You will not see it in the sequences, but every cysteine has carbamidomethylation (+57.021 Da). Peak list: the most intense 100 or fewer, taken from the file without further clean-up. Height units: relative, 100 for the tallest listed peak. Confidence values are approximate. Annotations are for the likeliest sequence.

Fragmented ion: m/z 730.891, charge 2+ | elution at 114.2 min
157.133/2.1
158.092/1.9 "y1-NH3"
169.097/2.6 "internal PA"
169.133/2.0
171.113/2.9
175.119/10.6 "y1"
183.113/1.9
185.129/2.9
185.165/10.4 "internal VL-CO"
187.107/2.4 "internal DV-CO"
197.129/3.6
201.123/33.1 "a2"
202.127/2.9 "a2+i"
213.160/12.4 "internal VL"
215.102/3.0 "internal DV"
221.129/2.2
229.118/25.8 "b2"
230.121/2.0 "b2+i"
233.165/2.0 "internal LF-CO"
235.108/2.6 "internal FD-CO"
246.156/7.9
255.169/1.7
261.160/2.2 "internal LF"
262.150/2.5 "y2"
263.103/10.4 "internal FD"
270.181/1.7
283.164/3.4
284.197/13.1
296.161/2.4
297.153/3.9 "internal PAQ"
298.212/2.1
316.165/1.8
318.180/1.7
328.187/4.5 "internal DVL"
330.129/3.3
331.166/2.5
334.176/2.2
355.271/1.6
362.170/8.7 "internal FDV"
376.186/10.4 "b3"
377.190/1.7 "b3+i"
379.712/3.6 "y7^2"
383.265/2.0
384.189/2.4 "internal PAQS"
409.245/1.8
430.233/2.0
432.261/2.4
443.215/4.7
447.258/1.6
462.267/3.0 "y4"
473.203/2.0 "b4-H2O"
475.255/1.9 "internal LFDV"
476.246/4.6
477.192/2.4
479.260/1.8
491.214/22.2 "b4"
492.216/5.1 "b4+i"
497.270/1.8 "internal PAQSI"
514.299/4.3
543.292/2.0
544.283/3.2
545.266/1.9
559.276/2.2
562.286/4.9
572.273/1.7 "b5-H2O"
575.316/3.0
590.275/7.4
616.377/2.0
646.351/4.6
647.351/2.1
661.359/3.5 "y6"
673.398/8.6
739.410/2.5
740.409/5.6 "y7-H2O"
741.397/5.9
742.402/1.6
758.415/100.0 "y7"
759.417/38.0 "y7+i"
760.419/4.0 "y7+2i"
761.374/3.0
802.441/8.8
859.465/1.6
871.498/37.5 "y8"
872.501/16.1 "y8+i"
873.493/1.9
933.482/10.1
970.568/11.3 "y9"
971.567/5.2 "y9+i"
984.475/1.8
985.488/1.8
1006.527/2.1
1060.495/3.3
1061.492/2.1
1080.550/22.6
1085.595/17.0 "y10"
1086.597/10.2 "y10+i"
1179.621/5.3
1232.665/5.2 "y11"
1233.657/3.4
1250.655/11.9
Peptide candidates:
1) DLFDVLPAQSISR (99%)
Modified residues: none
Calculated monoisotopic mass: 1459.7671 Da
Intensity explained: 67%
Backbone bonds with an ion: 9 of 12
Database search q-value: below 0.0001
Order not fixed by the main ion series: D1-L2, A8-Q9, S10-I11

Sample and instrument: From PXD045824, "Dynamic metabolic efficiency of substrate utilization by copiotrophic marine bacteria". The study's record names Alteromonas macleodii and Ruegeria pomeroyi DSS-3. Recorded for this sample: strain: DSS-3; material: cells; medium: acetate. The sample was digested using trypsin. Measured on Orbitrap Fusion.